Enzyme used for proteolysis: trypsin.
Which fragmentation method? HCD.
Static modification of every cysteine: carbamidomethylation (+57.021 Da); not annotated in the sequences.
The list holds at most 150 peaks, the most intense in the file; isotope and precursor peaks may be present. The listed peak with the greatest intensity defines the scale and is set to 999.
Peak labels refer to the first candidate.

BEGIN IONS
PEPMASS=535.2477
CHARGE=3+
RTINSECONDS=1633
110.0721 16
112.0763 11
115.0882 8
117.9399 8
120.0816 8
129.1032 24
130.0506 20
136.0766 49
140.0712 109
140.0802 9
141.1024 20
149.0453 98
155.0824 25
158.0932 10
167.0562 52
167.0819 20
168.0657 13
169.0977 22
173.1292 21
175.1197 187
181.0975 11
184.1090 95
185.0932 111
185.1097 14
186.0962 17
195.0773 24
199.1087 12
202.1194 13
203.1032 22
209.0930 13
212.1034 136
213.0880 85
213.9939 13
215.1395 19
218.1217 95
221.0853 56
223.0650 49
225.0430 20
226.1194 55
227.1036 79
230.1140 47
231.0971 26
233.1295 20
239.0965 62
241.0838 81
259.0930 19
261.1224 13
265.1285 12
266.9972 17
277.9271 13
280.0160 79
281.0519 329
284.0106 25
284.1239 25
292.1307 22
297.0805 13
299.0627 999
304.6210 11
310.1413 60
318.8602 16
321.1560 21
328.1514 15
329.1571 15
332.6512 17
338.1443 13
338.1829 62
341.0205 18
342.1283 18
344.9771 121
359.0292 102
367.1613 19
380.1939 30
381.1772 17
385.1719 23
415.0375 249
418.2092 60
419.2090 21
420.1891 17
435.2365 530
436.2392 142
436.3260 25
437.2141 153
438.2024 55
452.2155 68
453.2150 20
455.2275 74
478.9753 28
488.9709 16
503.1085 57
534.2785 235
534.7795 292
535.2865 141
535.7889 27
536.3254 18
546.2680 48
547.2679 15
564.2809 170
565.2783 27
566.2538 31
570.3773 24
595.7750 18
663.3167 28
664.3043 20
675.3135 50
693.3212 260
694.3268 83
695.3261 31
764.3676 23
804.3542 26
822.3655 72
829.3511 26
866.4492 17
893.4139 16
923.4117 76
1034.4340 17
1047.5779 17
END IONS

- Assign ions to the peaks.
  175.1197 (y1 +R) | 338.1829 (y2 +Y) | 435.2365 (y3 +P) | 218.1217 (y3++) | 564.2809 (y4 +E) | 693.3212 (y5 +E) | 822.3655 (y6 +E) | 923.4117 (y7 +T) | 230.1140 (b2 +QT) | 455.2275 (b5 +PAG) | 158.0932 (y1-NH3) | 321.1560 (y2-NH3) | 418.2092 (y3-NH3) | 546.2680 (y4-H2O) | 675.3135 (y5-H2O) | 804.3542 (y6-H2O) | 566.2538 (y9-H2O++) | 212.1034 (b2-H2O) | 213.0880 (b2-NH3) | 310.1413 (b3-NH3) | 380.1939 (b4-H2O) | 381.1772 (b4-NH3) | 437.2141 (b5-H2O) | 438.2024 (b5-NH3) | 663.3167 (b7-H2O) | 202.1194 (a2) | 141.1024 (internal PA-CO) | 155.0824 (internal GP) | 169.0977 (internal PA) | 181.0975 (internal TP-H2O) | 199.1087 (internal TP) | 203.1032 (internal ET-CO) | 209.0930 (internal PE-H2O) | 226.1194 (internal PAG) | 227.1036 (internal PE) | 231.0971 (internal ET) | 233.1295 (internal PY-CO) | 241.0838 (internal EE-H2O) | 259.0930 (internal EE) | 261.1224 (internal PY) | 284.1239 (internal GPE) | 328.1514 (internal PET) | 385.1719 (internal GPET) | 452.2155 (internal PAGPE) | 136.0766 (imm(Y)) | 419.2090 (y3-NH3 isotope) | 436.2392 (y3 isotope) | 453.2150 (internal PAGPE isotope) | 547.2679 (y4-H2O isotope) | 694.3268 (y5 isotope) | 695.3261 (y5 2nd isotope)

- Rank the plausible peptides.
  QTPAGPETEEEPYR [almost certain, 99%]

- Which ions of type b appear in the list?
  b2 and b5.

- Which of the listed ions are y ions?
  y1, y2, y3, y4, y5, y6 and y7.

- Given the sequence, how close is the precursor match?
  Since the calculated m/z is 535.2460, the error works out to +3.2 ppm.

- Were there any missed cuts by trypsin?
  Count: 0.